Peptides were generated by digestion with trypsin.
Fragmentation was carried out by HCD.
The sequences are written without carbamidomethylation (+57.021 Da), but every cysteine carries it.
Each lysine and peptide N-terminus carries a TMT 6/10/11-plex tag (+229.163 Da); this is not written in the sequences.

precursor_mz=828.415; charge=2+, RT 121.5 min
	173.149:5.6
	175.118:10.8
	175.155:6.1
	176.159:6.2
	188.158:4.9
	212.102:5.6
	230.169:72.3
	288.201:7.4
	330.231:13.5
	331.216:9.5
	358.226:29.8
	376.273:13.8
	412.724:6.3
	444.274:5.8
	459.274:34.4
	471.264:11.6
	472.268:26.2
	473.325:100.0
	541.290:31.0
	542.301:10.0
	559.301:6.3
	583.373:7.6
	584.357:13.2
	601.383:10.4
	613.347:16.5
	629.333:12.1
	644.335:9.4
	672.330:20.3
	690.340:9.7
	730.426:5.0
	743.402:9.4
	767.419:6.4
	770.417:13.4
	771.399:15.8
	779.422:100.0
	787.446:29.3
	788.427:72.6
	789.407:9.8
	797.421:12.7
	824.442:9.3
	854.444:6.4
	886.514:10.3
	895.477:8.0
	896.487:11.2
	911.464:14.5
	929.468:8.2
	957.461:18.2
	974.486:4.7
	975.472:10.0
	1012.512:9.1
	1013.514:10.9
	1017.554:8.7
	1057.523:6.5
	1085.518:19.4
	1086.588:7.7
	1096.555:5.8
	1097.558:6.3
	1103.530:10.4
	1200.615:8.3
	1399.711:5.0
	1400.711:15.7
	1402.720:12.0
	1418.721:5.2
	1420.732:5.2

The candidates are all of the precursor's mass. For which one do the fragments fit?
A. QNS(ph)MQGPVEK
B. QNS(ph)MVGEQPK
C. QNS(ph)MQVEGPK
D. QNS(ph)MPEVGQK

The answer is B. How many b and y ions match? 5 for A, 9 for B, 6 for C and 5 for D.

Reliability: 0.99
Peak identities: whole tag 230.169, a1 330.231, b1 358.226, y1 376.273, a2 444.274, b2 472.268, y2 473.325, b3-H3PO4 541.290, y3-H2O 583.373, y3-NH3 584.357, y3 601.383, b4-H3PO4 672.330, y4 730.426, y5-NH3 770.417, b5-H3PO4 771.399, prec-H3PO4^2+ 779.422, y5 787.446, y6 886.514, b7-H3PO4 957.461, y7 1017.554, b8-H3PO4 1085.518, y9-H3PO4 1200.615